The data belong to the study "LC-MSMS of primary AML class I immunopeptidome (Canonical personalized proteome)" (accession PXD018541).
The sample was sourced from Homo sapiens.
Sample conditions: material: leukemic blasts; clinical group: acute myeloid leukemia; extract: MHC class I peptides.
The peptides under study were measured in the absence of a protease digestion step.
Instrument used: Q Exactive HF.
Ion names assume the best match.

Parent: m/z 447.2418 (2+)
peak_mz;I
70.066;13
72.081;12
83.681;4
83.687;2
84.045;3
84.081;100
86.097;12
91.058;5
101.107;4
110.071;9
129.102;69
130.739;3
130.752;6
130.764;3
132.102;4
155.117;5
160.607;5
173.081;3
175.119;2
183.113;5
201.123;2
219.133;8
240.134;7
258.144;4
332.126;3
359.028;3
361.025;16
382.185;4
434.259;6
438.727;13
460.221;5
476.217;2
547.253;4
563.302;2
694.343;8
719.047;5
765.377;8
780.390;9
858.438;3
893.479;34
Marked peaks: y1 +L 132.102, y2 +S 219.133, y4 +KS 434.259, y5 +E 563.302, y6 +M 694.343, y7 +A 765.377, b4 460.221, y2-H2O 201.123, b2-NH3 183.113, a1 101.107, p-NH3^2 438.727, p 893.479, E-H2O immonium 84.045, K-NH3 immonium 84.081, L/I immonium 86.097
Possible identities: {"KAMEKSSL": 0.98}
Theoretical neutral mass: 892.4688 Da | Precursor mass error: +0.3 ppm | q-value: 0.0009 | Protein: Telomeric repeat-binding factor 2-interacting protein 1 (TERF2IP, Q9NYB0)